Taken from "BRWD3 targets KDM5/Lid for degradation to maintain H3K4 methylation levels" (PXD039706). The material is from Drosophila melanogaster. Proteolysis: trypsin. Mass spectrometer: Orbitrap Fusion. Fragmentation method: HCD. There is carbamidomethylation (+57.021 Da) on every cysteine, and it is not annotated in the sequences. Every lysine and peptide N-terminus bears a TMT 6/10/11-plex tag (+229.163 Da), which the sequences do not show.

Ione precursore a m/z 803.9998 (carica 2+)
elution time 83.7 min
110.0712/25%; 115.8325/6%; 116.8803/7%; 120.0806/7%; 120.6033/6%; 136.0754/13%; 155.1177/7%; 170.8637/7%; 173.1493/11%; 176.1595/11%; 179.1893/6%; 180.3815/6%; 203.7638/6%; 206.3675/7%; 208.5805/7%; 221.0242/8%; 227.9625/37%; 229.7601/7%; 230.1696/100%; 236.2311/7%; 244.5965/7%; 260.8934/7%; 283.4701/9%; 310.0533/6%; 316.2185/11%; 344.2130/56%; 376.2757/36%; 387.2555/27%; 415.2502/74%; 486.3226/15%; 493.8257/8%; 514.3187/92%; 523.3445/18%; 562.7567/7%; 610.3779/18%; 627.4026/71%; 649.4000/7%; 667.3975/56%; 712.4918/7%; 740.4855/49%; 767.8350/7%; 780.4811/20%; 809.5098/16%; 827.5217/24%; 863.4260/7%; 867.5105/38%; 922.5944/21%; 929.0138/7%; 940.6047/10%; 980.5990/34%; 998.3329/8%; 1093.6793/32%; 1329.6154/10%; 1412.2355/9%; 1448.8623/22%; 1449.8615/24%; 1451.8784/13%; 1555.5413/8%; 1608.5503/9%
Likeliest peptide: NAVLLSIGSFK (confidence 99%)
Modifications: only the fixed ones; Elemental formula: C69[13C]8H129N15[15N]2O19; Precursor mass error: -0.6 ppm; Matched intensity: 70%; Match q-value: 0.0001
Peak labels: 120.08 (Imm-F); 230.17 (cleaved tag); 316.22 (a1); 344.21 (b1); 376.28 (y1); 387.26 (a2); 415.25 (b2); 486.32 (a3); 514.32 (b3); 523.34 (y2); 610.38 (y3); 627.40 (b4); 667.40 (y4); 712.49 (a5); 740.49 (b5); 780.48 (y5); 809.51 (b6-H2O); 827.52 (b6); 867.51 (y6); 922.59 (b7-H2O); 940.60 (b7); 980.60 (y7); 1093.68 (y8)